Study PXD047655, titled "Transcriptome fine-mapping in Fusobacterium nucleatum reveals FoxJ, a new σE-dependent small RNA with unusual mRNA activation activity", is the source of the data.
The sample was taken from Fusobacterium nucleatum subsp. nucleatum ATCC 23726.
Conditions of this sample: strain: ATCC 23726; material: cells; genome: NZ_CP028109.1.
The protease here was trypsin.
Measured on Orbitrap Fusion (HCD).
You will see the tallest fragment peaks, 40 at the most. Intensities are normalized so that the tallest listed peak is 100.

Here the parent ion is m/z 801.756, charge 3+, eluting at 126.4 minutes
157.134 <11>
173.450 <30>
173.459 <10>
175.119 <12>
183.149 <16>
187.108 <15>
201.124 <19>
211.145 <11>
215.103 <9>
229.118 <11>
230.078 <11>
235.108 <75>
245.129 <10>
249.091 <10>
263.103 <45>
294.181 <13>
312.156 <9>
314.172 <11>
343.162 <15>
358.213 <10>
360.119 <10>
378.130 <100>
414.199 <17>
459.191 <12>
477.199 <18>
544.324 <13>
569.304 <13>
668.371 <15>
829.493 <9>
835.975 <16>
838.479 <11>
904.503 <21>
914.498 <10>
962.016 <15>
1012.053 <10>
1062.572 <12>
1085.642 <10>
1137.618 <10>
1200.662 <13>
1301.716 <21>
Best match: DFDVVAINDLTDAK[Carbamidomethyl]TLAHLFK 0.70
Labelled peaks: 187.108 -> internal DV-CO, 201.124 -> internal DL-CO, 215.103 -> internal DV, 229.118 -> internal DL, 230.078 -> internal ND, 235.108 -> a2, 263.103 -> b2, 294.181 -> y2, 314.172 -> internal DVV, 343.162 -> internal IND, 360.119 -> b3-H2O, 378.130 -> b3, 414.199 -> internal AIND, 459.191 -> b4-H2O, 477.199 -> b4, 544.324 -> y4, 829.493 -> y7, 914.498 -> y16 2+, 1062.572 -> y19-NH3 2+, 1085.642 -> y9, 1200.662 -> y10, 1301.716 -> y11